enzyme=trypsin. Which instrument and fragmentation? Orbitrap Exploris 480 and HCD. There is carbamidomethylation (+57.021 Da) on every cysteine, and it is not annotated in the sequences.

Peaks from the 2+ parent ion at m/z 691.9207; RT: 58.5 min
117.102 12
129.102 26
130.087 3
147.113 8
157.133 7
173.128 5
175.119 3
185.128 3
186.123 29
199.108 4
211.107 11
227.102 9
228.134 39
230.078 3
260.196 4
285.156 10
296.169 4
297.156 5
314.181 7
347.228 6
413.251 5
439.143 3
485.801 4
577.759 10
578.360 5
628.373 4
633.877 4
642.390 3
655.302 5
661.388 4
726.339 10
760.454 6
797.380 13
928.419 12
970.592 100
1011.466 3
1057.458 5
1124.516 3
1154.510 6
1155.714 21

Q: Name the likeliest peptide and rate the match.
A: VQGKPIVNSISLK (prob. 99%)

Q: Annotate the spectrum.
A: 147.11 is y1; 260.20 is y2; 347.23 is y3; 661.39 is y6; 760.45 is y7; 970.59 is y9; 485.80 is y9++; 1155.71 is y11; 578.36 is y11++; 642.39 is y12++; 228.13 is b2; 285.16 is b3; 413.25 is b4; 129.10 is y1-H2O; 130.09 is y1-NH3; 633.88 is y12-NH3++; 211.11 is b2-NH3; 186.12 is internal-GK; 314.18 is internal-QGK
Probable co-eluting peptide: DNPEMAAEYTSR, charge 2, m/z 692.30; its peaks: 175.12 is y1; 230.08 is b2; 655.30 is y5; 726.34 is y6; 797.38 is y7; 928.42 is y8; 1057.46 is y9; 1154.51 is y10